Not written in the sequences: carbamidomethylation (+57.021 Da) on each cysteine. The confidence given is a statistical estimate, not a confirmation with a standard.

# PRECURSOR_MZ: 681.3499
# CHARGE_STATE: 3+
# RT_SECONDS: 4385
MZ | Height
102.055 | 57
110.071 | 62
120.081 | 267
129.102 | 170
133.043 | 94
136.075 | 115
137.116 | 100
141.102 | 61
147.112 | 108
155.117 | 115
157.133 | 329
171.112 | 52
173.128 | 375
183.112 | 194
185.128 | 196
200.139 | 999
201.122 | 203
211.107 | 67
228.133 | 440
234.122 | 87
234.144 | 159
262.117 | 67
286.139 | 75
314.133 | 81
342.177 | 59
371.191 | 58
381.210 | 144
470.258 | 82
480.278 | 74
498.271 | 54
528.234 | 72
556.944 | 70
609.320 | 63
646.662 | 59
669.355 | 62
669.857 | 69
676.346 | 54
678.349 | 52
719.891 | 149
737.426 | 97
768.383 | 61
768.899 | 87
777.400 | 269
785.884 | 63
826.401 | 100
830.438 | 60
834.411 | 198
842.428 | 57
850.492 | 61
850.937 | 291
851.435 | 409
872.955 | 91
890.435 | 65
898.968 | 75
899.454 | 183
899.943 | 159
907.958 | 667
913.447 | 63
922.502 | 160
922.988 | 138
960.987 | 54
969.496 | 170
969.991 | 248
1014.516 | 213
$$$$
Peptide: NLNFDTTEEKLKEVFSK [very strong]
Elemental formula: C91H144N22O31
Precursor mass error: -4.4 ppm
Matched intensity: 53%
Taxon: Homo sapiens
Order not shown by the fragments: N1-L2, T6-K10
Fragment matches:
- imm. E, 102.055
- imm. F, 120.081
- y1-H2O, 129.102
- y1, 147.112
- a2, 200.139
- b2-NH3, 211.107
- b2, 228.133
- NF-CO internal, 234.122
- y2, 234.144
- NF internal, 262.117
- b3, 342.177
- y3, 381.210
- y4, 480.278
- y5, 609.320
- y12²⁺, 719.891
- y6, 737.426
- y13-NH3²⁺, 768.899
- y13²⁺, 777.400
- y14-NH3²⁺, 842.428
- y7, 850.492
- y14²⁺, 850.937
- y14²⁺ M+1, 851.435
- y15-H2O²⁺, 898.968
- y15-NH3²⁺, 899.454
- y15²⁺, 907.958

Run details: Organism(s): Homo sapiens. The sample: extract: whole proteome; method: triplex SILAC (light/medium/heavy), basic reversed-phase fractionation, Q Exactive; silac mix: light lenalidomide 1 uM, medium lenalidomide 10 uM, heavy DMSO; fraction: 13. Enzymatic digestion was performed using trypsin. MS/MS fragmentation: HCD.